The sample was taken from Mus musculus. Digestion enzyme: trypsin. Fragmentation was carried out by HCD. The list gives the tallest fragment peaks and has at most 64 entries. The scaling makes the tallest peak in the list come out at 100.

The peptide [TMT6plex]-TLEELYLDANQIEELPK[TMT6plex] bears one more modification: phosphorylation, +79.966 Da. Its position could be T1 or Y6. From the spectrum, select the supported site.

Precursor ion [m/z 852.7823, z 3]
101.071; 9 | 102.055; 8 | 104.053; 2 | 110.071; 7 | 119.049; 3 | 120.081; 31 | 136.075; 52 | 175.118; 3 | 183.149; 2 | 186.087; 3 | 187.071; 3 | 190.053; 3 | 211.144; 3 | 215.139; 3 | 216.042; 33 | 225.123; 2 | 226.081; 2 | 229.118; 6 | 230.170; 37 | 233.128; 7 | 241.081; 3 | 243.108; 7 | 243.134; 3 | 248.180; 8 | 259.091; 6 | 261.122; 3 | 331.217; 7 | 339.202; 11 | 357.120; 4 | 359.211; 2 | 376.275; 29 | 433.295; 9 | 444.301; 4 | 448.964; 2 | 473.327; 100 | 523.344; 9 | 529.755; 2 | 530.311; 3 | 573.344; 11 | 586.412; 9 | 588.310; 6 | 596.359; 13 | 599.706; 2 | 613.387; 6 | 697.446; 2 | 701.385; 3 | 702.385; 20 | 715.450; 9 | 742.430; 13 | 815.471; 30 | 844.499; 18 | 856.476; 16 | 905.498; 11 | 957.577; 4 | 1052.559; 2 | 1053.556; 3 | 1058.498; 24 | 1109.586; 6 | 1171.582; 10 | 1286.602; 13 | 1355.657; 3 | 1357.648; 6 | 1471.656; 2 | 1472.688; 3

Ion evidence (b3 at 573.344, b4 at 702.385 and b5 at 815.471) fits Y6, not T1. The site turns out to be Y6: [TMT6plex]-TLEELY[Phospho]LDANQIEELPK[TMT6plex].

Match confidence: 0.99
Assignments:
101.071  Imm-Q
102.055  Imm-E
136.075  Imm-Y
183.149  internal LP-CO
186.087  internal AN
187.071  internal DA
211.144  internal LP
215.139  internal LE-CO
216.042  Imm-Y(ph)
225.123  internal LE-H2O
229.118  internal LD
230.170  whole tag
241.081  internal EE-H2O
243.108  internal NQ
243.134  internal LE
259.091  internal EE
331.217  b1
357.120  internal LY[Phospho]
376.275  y1
444.301  b2
473.327  y2
573.344  b3
586.412  y3
697.446  y4-H2O
702.385  b4
715.450  y4
815.471  b5
844.499  y5
957.577  y6
1058.498  b6
1171.582  b7
1286.602  b8
1357.648  b9
Likely co-fragmented peptide: [TMT6plex]-VGNIEYFGMGGYYGFPLQYYPYYGK[TMT6plex], 4+, precursor 851.92. Ions: y2 433.295, y3 596.359, b4 613.387, b5 742.430, y5 856.476, b7 1052.559, b8 1109.586